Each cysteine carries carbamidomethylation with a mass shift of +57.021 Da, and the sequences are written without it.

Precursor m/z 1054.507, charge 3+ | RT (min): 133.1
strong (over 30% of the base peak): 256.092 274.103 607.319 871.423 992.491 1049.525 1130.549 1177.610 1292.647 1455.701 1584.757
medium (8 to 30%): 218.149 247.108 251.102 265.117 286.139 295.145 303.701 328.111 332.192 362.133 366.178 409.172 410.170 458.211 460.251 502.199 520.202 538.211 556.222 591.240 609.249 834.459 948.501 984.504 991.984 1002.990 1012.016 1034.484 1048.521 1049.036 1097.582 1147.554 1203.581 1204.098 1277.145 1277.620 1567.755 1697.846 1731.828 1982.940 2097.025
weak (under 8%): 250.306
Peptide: ASDYTAFFYLGDLIEYDKTNNIFQNAK (0.99)
Modified residues: none; Elemental formula: C146H209N33O46; Matched intensity: 54%; Bond coverage: 18 of 26; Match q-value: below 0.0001; Protein match: Phosphate import ATP-binding protein PstB 2 (pstB2, Q8DU23); Organism: Streptococcus mutans; Measured neutral mass: 3160.499 Da
Fragment assignments: 218.149 y2 | 247.108 int. YT-H2O | 256.092 b3-H2O | 265.117 int. YT | 274.103 b3 | 286.139 int. LGD | 295.145 int. FF | 332.192 y3 | 366.178 int. AFF | 460.251 y4 | 520.202 b5-H2O | 538.211 b5 | 591.240 b6-H2O | 607.319 y5 | 609.249 b6 | 834.459 y7 | 948.501 y8 | 991.984 y17++ | 1048.521 y18++ | 1049.525 y9 | 1177.610 y10 | 1203.581 y20++ | 1277.145 y21++ | 1292.647 y11 | 1455.701 y12 | 1567.755 y13-NH3 | 1584.757 y13 | 1697.846 y14

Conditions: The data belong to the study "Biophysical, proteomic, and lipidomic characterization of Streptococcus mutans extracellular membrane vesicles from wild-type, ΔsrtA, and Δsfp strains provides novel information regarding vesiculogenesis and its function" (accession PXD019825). Sample from Streptococcus mutans serotype C. Sample details: material: cytoplasmic membrane; medium: Terleckyj defined medium; genotype: sfp deletion. The sample was digested using trypsin. Spectra from Q Exactive HF.